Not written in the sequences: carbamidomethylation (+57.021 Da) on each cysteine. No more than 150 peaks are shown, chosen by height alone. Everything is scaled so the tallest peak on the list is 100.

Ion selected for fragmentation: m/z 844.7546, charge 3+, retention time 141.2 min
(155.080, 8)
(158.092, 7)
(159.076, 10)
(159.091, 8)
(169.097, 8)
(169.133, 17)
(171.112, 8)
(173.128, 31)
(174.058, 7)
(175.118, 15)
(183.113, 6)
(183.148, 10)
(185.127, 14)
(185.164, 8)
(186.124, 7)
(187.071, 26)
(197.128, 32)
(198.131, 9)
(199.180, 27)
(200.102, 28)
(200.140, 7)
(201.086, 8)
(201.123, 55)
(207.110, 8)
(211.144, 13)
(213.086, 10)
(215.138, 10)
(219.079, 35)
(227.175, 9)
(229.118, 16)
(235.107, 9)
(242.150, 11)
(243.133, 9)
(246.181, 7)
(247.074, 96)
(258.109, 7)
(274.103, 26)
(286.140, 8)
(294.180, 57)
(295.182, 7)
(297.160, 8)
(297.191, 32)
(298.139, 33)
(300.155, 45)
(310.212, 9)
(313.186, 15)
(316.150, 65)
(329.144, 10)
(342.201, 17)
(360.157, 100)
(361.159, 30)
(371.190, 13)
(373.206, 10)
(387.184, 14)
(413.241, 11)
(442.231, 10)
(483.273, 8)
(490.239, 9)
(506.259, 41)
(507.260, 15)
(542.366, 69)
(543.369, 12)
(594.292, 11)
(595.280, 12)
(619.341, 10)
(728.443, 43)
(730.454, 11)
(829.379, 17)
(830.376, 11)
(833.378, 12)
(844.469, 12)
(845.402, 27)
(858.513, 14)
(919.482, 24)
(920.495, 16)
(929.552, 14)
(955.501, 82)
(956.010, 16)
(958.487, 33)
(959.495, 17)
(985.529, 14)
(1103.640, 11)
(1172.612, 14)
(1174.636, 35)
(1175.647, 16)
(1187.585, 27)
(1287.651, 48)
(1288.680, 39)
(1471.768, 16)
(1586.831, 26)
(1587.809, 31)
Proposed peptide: ISDMSGELLDALDTLDDWPAKVK
Confidence: 0.99
Mods: none; Calculated monoisotopic mass: 2531.2465 Da; Cleavages seen: 11 of 22; From protein: Leucine--tRNA ligase (leuS, Q5LMY0); Location: 194-216
Assignments:
* 246.181 = y2
* 542.366 = y5
* 728.443 = y6
* 958.487 = y8
* 1172.612 = y10
* 1287.651 = y11
* 1471.768 = y13
* 1586.831 = y14
* 201.123 = b2
* 316.150 = b3
* 833.378 = b8
* 413.241 = y7-H2O²⁺
* 183.113 = b2-H2O
* 298.139 = b3-H2O
* 173.128 = a2
* 274.103 = internal-SGE
* 297.191 = internal-PAK
* 300.155 = internal-GEL
* 342.201 = internal-LLD
* 387.184 = internal-SGEL
* 483.273 = internal-WPAK
* 159.091 = W immonium
* 543.369 = y5+i
* 959.495 = y8+i
Probably co-isolated: MDLIAQLEAEQIAALGKDIPDFK (3+, m/z 843.78): b2 247.074, y2 294.180, b3 360.157, y4 506.259, y5 619.341, y8 919.482

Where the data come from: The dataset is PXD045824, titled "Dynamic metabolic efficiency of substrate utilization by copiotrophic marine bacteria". Species in the dataset: Alteromonas macleodii and Ruegeria pomeroyi DSS-3. Sample details: strain: DSS-3; material: cells; medium: acetate. Digested with trypsin. Source instrument: Orbitrap Fusion.